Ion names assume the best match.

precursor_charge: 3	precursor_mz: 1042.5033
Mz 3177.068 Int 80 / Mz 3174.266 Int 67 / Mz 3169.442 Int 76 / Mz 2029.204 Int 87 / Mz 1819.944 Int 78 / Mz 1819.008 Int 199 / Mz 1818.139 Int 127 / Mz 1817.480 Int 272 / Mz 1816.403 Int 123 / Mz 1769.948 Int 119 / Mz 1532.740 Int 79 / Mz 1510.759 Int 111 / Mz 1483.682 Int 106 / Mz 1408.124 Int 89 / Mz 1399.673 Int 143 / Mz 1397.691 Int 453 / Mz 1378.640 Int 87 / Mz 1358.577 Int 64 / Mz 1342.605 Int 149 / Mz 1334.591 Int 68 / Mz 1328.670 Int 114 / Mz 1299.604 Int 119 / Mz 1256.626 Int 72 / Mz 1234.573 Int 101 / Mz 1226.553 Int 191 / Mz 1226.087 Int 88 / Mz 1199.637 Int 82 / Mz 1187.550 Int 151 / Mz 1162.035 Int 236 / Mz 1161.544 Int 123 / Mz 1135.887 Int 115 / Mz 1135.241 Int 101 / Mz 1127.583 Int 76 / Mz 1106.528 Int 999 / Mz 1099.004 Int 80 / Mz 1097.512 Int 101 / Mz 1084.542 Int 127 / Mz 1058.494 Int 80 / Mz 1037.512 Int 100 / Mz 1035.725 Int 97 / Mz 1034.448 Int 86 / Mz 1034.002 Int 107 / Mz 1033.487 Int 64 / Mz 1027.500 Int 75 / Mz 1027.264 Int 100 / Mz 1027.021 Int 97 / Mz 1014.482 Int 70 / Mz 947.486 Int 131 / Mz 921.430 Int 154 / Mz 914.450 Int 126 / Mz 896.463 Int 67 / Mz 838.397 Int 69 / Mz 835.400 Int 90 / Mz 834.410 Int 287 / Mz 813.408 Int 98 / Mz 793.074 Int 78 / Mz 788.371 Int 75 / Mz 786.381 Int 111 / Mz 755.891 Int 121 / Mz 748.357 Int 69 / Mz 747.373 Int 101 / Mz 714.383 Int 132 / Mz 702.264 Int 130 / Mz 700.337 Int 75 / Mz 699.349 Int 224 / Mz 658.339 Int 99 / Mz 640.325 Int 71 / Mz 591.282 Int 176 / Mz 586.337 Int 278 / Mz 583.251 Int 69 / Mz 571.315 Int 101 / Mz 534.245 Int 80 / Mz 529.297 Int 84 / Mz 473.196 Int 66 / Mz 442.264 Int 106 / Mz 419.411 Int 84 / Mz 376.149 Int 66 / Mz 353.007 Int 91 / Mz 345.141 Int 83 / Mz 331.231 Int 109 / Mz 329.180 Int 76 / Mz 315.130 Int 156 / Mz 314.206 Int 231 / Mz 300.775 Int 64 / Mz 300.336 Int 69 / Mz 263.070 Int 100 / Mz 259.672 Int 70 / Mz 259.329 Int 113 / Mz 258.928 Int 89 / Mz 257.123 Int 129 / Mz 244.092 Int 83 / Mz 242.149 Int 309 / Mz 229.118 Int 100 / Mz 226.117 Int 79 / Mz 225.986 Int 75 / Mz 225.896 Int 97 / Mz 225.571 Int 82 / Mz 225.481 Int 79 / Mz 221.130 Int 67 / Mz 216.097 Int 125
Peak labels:
y6: 591.282
y8 +GV: 747.373
y9 +S: 834.410
y10 +L: 947.486
y11 +H: 1084.542
y12 +C: 1187.550
y14 +PL: 1397.691
y14(2+): 699.349
y15 +L: 1510.759
y15(2+): 755.891
y16(2+) +D: 813.408
y18(2+) +TD: 921.430
y19(2+) +W: 1014.482
y21(2+) +PS: 1106.528
y23(2+) +QQ: 1234.573
y25(2+) +SE: 1342.605
b3 +SLL: 314.206
b4 +Q: 442.264
b5 +S: 529.297
b6 +E: 658.339
b8 +QQ: 914.450
y21-18(2+): 1097.512
y22-18(2+): 1161.544
y22-17(2+): 1162.035
b6-18: 640.325
b13-17: 1483.682
QS internal: 216.097
QP internal: 226.117
DL internal: 229.118
LQ internal: 242.149
QQ internal: 257.123
LQS internal: 329.180
QSE internal: 345.141
QSEQ internal: 473.196
Top candidate: SLLQSEQQPSWTDDLPLCHLSGVGSASNR 99%
Modified residues: none
Theoretical neutral mass: 3124.4884 Da
Error: -0.1 ppm
Share of listed intensity explained: 47%
Bond coverage: 16 of 28
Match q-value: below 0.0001
Taxon: Homo sapiens
Order not fixed by the main ion series: S1-L3, P9-S10, T12-D13, P16-L17, G22-V23, G24-R29

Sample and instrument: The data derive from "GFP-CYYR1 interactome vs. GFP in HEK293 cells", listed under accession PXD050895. organism=Homo sapiens. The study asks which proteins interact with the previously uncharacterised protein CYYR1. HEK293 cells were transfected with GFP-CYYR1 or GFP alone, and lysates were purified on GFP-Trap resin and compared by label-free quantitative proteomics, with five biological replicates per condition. Conditions of this sample: strain: HEK293; material: cell lysate; extract: GFP-Trap affinity pull-down. The protease used was trypsin. Instrument: Q Exactive HF-X; fragmentation: HCD.